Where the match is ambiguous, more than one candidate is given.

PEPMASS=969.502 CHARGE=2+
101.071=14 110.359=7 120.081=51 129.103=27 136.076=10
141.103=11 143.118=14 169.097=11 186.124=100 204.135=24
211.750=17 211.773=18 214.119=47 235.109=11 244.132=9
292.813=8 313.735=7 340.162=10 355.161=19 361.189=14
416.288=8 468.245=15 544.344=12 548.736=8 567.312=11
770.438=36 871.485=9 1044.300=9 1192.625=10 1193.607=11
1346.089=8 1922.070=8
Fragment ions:
y2 +GK	204.135
y4 +LV	416.288
y5 +Q	544.344
y7 +PE	770.438
y8 +T	871.485
y11 +SAY	1192.625
b2 +NV	214.119
b3 +F	361.189
y1-H2O	129.103
a2	186.124
internal-FS	235.109
internal-PEQ	355.161
internal-PEQL	468.245
internal-PEQLV	567.312
imm(Q)	101.071
imm(F)	120.081
imm(Y)	136.076
Suggested sequence: NVFSGIQSAYTPEQLVGK (90%)
Modifications: none | Bonds covered: 8 of 17 | Protein: Methionine--tRNA ligase (metG, Q0K7K0) | Location: 617-634 | Order taken from the database: N1-V2, S4-Q7, S8-Y10, P12-E13, L15-V16, G17-K18

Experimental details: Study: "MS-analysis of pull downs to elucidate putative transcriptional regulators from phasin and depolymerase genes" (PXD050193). Species sampled: Cupriavidus necator H16. Sample conditions: strain: Re2058/pCB113 (derived from H16); material: promoter pull-down eluate from crude protein extract; medium: mineral salts medium with canola oil and urea; treatment: promoter DNA pull-down. The protease used was trypsin. The spectra were recorded on Q Exactive HF. The peak lists were processed by MaxQuant, which moves fragments of known charge to their 1+ m/z.